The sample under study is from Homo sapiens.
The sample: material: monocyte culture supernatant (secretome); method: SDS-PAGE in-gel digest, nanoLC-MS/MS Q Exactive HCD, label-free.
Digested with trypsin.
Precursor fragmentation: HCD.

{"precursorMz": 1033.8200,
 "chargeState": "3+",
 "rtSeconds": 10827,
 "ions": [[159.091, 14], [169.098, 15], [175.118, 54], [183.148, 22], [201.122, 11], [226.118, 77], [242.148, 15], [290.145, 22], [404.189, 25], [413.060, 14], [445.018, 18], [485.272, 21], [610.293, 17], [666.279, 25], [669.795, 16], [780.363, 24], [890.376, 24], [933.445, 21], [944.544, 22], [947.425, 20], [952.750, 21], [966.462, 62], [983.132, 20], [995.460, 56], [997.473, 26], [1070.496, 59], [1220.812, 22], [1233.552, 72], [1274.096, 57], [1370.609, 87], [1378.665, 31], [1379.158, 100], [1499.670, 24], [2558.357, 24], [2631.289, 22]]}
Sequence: (+43.01)-GDKPIWEQIGSSFIQHYYQLFDNDR (very likely, 90%)
PTMs: carbamylation on the N-terminus
Formula: C141H199N37O43
Mass error: -4.5 ppm
Matched intensity: 51%
Cleavages seen: 10 of 24
Measured neutral mass: 3098.438 Da
Order taken from the database: G1-K3, P4-Q8, G10-Q15, Y18-L20, F21-D22
Labelled peaks:
* 1379.158 = y22^2 iso1
* 1370.609 = y10
* 1233.552 = y9
* 1070.496 = y8
* 995.460 = y16^2
* 175.118 = y1
* 1378.665 = y22^2
* 997.473 = b8
* 666.279 = y5
* 404.189 = y3
* 290.145 = y2
* 242.148 = internal-QI
* 159.091 = imm. W